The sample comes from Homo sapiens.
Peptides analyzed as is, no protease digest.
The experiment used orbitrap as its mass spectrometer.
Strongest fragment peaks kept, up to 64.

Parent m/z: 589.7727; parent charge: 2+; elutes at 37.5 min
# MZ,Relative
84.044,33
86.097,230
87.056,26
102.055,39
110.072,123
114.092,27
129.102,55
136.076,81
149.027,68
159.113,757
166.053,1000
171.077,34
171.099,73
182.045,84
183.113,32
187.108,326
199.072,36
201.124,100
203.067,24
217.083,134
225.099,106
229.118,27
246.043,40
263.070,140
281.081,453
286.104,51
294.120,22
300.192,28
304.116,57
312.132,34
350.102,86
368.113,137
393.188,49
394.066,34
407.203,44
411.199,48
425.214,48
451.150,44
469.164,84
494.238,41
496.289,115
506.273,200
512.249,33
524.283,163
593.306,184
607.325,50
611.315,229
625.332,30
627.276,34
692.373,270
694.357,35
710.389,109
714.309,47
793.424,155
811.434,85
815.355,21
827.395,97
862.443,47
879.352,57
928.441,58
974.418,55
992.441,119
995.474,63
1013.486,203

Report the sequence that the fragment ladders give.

The precursor ion at m/z 589.7727 carries charge 2+, so its neutral mass is 1177.531 Da.

Beginning at water plus a proton (19.018), read the y ions from the C-terminus:
y1 166.053: +147.035 = M(+15.99)
y2 281.081: +115.028 = D
y3 368.113: +87.032 = S
y4 469.164: +101.051 = T
y(n) 879.352: +410.188 = an unresolved gap
y(n) 992.441: +113.089 = L/I
Last y ion to whole peptide (MH+): 186.10 = perhaps W, or S + V (order unknown)

The b ions, taken from the N-terminus, build up from a proton (1.007):
b2 187.108: +186.101 = perhaps S + V (order unknown)
b3 300.192: +113.084 = L/I
b5 524.283: +224.091 = perhaps H + S (order unknown)
b6 611.315: +87.032 = S
b7 710.389: +99.074 = V
b8 811.434: +101.045 = T
b10 1013.486: +202.052 = perhaps D + S (order unknown)
What is left from the last b ion to MH+ less water: 147.04 = M(+15.99)

Reading, N- to C-terminus: <186.101>L<224.091>SVTSDM(+15.99) (unresolved stretches are given as masses). L = Leu or Ile.

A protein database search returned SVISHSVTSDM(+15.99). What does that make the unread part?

SV accounts for the 186.101 gap (calc. 186.100).
SH accounts for the 224.091 gap (calc. 224.091).
Its calculated mass is 1177.529 Da, and the precursor gives 1177.531.

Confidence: 0.99
Peak labels: 166.053 (y1), 281.081 (y2), 368.113 (y3), 469.164 (y4), 879.352 (y8), 992.441 (y9), 187.108 (b2), 300.192 (b3), 524.283 (b5), 611.315 (b6), 710.389 (b7), 811.434 (b8), 1013.486 (b10), 102.055 (y1-CH4SO), 217.083 (y2-CH4SO), 263.070 (y2-H2O), 304.116 (y3-CH4SO), 350.102 (y3-H2O), 451.150 (y4-H2O), 815.355 (y8-CH4SO), 928.441 (y9-CH4SO), 974.418 (y9-H2O), 506.273 (b5-H2O), 593.306 (b6-H2O), 692.373 (b7-H2O), 793.424 (b8-H2O), 995.474 (b10-H2O), 159.113 (a2), 496.289 (a5), 183.113 (internal IS-H2O), 201.124 (internal IS), 203.067 (internal SD), 225.099 (internal SH), 294.120 (internal SHS-H2O), 312.132 (internal SHS), 411.199 (internal SHSV), 425.214 (internal ISHS), 86.097 (Imm-L/I), 110.072 (Imm-H)